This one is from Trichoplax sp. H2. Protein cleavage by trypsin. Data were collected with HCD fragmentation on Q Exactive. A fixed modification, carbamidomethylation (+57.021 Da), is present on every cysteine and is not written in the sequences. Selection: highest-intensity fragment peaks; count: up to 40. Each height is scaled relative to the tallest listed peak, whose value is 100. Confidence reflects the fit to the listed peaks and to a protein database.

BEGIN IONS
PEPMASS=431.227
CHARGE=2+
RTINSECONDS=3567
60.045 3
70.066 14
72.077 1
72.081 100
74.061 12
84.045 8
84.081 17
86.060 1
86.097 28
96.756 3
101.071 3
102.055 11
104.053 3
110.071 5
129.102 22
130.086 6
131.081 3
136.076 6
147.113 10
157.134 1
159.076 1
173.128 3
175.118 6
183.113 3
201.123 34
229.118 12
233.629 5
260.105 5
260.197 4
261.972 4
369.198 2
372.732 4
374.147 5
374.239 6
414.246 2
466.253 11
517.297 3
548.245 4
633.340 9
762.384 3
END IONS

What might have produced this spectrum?
VEMQNLK
Confidence: very strong, 98%

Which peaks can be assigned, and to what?
mz,ion
147.113,y1
260.197,y2
374.239,y3
633.340,y5
762.384,y6
229.118,b2
129.102,y1-H2O
130.086,y1-NH3
201.123,a2
260.105,int(MQ)
374.147,int(MQN)
72.081,imm. V
84.045,imm. E-H2O
84.081,imm. K-NH3
86.097,imm. L/I
101.071,imm. Q
102.055,imm. E
104.053,imm. M

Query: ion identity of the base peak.
That's imm. V at m/z 72.081, in other words the immonium ion of valine.